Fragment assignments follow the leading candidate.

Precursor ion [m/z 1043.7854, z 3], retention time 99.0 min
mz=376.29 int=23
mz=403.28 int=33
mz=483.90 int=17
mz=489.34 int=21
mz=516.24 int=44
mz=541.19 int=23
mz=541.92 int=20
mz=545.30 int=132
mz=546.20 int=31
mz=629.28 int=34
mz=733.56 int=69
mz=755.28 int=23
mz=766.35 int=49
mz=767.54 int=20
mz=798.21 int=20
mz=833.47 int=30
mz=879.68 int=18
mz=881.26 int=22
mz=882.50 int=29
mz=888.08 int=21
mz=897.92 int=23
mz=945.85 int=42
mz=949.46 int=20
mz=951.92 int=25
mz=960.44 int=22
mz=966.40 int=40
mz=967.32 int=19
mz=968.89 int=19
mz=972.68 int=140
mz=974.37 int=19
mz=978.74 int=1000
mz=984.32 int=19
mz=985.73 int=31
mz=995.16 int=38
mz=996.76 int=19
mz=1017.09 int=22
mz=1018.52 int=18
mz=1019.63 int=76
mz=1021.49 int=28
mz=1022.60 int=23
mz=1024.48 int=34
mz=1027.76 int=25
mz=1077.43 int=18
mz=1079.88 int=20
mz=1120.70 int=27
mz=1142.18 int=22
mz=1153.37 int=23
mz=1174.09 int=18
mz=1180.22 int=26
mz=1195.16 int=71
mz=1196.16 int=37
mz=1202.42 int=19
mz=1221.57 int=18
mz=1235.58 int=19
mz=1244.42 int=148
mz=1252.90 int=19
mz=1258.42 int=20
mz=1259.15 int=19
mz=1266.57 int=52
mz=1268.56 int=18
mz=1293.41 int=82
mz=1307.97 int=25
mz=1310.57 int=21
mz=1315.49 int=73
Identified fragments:
  403.28 y5
  516.24 y6
  545.30 b3
  546.20 b3 M+1
  629.28 y7
  733.56 y15-H3PO4++
  755.28 b5
  766.35 y8
  767.54 y8 M+1
  833.47 y17-H3PO4++
  882.50 y17++
  897.92 y18-H3PO4++
  966.40 y10
  967.32 y10 M+1
  1244.42 y23++
  1268.56 b10-H3PO4
  1293.41 y24++
Assignment: (+229.16)-SLDPLGS(+79.97)EEEAEAS(+79.97)EDDSLHLLGGGGR, 98%
Modifications: a TMT 6/10/11-plex tag on the N-terminus, phosphorylation on S7 and phosphorylation on S14
Calculated mass: 3128.3427 Da
Share of listed intensity explained: 26%
Bonds covered: 9 of 26
Observed mass: 3128.334 Da
Order taken from the database: S1-D3, G6-E10, A11-D17, S18-L19, G23-R27

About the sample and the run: Source organism: Homo sapiens. Recorded for this sample: strain: HEK293T; material: cells; extract: phosphopeptide enrichment (Fe-NTA); fraction: 2. Proteins were subjected to digestion with trypsin. Acquisition details: instrument Orbitrap Fusion Lumos, fragmentation CID. MS2 resolution: low (0.5 m/z tolerance).